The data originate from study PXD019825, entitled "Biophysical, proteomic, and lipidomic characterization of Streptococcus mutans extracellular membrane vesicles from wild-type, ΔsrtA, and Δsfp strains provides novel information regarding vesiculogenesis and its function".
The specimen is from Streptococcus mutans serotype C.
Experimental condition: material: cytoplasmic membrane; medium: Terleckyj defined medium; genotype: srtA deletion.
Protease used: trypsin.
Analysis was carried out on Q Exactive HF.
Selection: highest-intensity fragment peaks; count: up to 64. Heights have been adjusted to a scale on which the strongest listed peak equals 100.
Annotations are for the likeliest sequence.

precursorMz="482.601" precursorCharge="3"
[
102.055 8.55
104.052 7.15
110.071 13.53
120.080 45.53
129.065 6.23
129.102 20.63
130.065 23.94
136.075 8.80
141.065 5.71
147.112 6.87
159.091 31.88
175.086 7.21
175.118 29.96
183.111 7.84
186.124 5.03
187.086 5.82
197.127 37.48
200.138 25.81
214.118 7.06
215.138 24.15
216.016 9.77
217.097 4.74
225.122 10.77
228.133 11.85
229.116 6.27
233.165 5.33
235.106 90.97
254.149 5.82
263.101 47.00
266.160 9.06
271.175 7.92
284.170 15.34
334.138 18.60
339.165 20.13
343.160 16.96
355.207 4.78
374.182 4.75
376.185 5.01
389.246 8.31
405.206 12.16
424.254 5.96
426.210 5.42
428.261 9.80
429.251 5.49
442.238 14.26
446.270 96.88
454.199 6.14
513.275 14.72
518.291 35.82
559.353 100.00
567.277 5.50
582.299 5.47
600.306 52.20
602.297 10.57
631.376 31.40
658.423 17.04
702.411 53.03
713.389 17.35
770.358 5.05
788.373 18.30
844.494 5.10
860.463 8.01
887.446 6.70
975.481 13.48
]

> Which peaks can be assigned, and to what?
175.118 y1, 389.246 y3, 446.270 y4, 559.353 y5, 658.423 y6, 844.494 y7, 374.182 b3, 602.297 b5, 788.373 b6, 887.446 b7, 271.175 y2-NH3, 186.124 y3-H2O 2+, 428.261 y4-H2O, 429.251 y4-NH3, 770.358 b6-H2O, 343.160 internal NVE, 102.055 imm(E), 104.052 imm(M), 159.091 imm(W)

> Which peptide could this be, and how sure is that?
* MKNVEWVIGTLR [0.99]

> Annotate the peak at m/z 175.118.
What appears at m/z 175.118 is y1, namely the last residue (R), charge 1+.

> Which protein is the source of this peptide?
NAD(P)H-dependent oxidoreductase (IGS65_002795, A0AAX1K3Y3), residues 300 to 311.

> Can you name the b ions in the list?
b3, b5, b6 and b7.